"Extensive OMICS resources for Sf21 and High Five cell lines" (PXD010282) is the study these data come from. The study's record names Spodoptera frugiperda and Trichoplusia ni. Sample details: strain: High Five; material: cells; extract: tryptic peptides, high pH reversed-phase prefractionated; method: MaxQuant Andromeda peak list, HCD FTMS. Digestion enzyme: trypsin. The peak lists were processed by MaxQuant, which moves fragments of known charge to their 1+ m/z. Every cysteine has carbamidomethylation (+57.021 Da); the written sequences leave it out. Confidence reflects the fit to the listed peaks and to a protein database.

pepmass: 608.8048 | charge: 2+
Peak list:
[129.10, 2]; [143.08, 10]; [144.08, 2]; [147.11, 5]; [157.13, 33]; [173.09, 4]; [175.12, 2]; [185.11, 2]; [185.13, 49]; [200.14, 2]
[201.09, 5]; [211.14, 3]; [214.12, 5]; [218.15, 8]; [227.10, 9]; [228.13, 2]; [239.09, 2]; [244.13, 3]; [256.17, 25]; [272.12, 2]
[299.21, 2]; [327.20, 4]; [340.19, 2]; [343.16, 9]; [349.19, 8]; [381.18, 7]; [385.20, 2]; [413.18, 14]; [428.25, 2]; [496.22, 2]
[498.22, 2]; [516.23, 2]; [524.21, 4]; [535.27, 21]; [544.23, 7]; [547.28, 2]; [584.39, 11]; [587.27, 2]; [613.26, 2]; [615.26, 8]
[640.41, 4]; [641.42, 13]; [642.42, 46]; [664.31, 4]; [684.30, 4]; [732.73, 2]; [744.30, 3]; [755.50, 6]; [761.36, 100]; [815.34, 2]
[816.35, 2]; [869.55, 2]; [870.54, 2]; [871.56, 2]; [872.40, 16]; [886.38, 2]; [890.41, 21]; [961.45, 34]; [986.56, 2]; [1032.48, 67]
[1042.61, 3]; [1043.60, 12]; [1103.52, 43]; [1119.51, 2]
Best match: IAAAEPEWMAK
Posterior probability: 99%
Mods: none
Mass error: -0.6 ppm
Share of listed intensity explained: 76%
Bond coverage: 10 of 10
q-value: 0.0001
Ions assigned:
129.10	y1-H2O
143.08	int(AA)
147.11	y1
157.13	a2
173.09	int(AE-CO)
185.13	b2
200.14	y2-H2O
201.09	int(AE)
214.12	int(AAA)
218.15	y2
227.10	int(EP)
256.17	b3
272.12	int(AAE)
299.21	a4
327.20	b4
343.16	int(AAAE)
349.19	y3
381.18	y6^2
413.18	int(PEW)
535.27	y4
615.26	int(PEWMA)
664.31	y5
761.36	y6
872.40	y7-H2O
890.41	y7
961.45	y8
1032.48	y9
1103.52	y10